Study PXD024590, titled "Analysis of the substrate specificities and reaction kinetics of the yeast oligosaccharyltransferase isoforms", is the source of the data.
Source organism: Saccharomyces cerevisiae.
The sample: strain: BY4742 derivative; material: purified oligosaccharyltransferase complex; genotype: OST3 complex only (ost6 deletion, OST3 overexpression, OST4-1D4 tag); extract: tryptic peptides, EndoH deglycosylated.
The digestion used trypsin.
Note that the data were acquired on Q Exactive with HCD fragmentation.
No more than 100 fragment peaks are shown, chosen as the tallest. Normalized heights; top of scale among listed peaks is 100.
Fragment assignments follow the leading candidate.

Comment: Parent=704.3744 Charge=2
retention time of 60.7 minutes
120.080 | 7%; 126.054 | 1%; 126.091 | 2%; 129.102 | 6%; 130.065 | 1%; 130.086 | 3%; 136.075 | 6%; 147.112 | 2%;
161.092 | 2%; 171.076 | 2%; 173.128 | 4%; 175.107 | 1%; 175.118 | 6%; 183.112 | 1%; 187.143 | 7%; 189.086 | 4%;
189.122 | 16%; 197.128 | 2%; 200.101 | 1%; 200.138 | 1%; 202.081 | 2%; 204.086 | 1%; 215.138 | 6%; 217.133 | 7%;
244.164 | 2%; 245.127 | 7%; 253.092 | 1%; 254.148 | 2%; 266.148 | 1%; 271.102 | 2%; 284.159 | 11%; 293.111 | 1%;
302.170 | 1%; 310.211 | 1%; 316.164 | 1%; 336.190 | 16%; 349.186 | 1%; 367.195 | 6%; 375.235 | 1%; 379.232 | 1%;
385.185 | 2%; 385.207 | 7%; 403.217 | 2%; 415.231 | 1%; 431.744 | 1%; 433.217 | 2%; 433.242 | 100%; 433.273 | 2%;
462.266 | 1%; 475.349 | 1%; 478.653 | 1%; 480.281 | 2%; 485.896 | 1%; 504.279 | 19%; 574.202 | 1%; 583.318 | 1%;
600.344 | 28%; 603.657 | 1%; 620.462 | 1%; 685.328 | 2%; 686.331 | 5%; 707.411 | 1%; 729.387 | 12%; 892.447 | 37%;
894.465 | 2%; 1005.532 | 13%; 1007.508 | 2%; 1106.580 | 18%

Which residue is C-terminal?
Arginine, written R.

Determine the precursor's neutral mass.
First m/z − 1.00728, then × 2: 1406.734 Da.

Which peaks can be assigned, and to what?
175.118,y1
375.235,y3
600.344,y5
729.387,y6
892.447,y7
1005.532,y8
1106.580,y9
189.086,b2
302.170,b3
403.217,b4
583.318,y5-NH3
171.076,b2-H2O
284.159,b3-H2O
385.207,b4-H2O
161.092,a2
136.075,Imm-Y

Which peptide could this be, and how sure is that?
TSITLYEPQSLR
Probability correct: 0.90
Not ruled out: none

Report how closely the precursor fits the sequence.
The calculated m/z is 704.3775, so the error is -4.5 ppm.

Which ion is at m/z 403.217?
At m/z 403.217: b4, corresponding to the first 4 residues (TSIT), charge 1+.

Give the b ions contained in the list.
b2, b3 and b4.

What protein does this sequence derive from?
N-glycosylation protein EOS1 (EOS1, P53938), residues 76 to 87.